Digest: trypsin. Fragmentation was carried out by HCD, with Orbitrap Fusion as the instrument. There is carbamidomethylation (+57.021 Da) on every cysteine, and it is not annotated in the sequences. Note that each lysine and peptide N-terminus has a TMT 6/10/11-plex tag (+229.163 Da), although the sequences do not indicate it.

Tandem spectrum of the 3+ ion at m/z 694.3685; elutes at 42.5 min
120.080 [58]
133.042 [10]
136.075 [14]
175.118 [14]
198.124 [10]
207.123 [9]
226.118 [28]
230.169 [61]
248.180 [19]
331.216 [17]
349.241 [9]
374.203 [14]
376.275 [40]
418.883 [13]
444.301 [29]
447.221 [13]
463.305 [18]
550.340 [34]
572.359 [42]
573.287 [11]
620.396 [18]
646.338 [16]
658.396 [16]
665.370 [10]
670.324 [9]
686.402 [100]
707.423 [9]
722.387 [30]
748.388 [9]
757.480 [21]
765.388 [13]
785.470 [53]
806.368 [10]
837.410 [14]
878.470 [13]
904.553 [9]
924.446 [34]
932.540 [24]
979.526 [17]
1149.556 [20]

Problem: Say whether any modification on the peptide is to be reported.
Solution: No modifications to list.

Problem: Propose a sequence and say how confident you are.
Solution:
- TIQNVFPQSDGDSSK (99%)

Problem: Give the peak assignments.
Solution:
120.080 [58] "immonium F"
133.042 [10] "n/a"
136.075 [14] "n/a"
175.118 [14] "n/a"
198.124 [10] "int(PQ-CO)"
207.123 [9] "n/a"
226.118 [28] "int(PQ)"
230.169 [61] "whole tag"
248.180 [19] "n/a"
331.216 [17] "b1"
349.241 [9] "n/a"
374.203 [14] "n/a"
376.275 [40] "y1"
418.883 [13] "n/a"
444.301 [29] "b2"
447.221 [13] "n/a"
463.305 [18] "y2"
550.340 [34] "y3"
572.359 [42] "b3"
573.287 [11] "n/a"
620.396 [18] "n/a"
646.338 [16] "n/a"
658.396 [16] "n/a"
665.370 [10] "y4"
670.324 [9] "n/a"
686.402 [100] "b4"
707.423 [9] "n/a"
722.387 [30] "y5"
748.388 [9] "n/a"
757.480 [21] "a5"
765.388 [13] "n/a"
785.470 [53] "b5"
806.368 [10] "n/a"
837.410 [14] "y6"
878.470 [13] "n/a"
904.553 [9] "n/a"
924.446 [34] "y7"
932.540 [24] "b6"
979.526 [17] "n/a"
1149.556 [20] "y9"

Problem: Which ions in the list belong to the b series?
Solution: b1, b2, b3, b4, b5 and b6.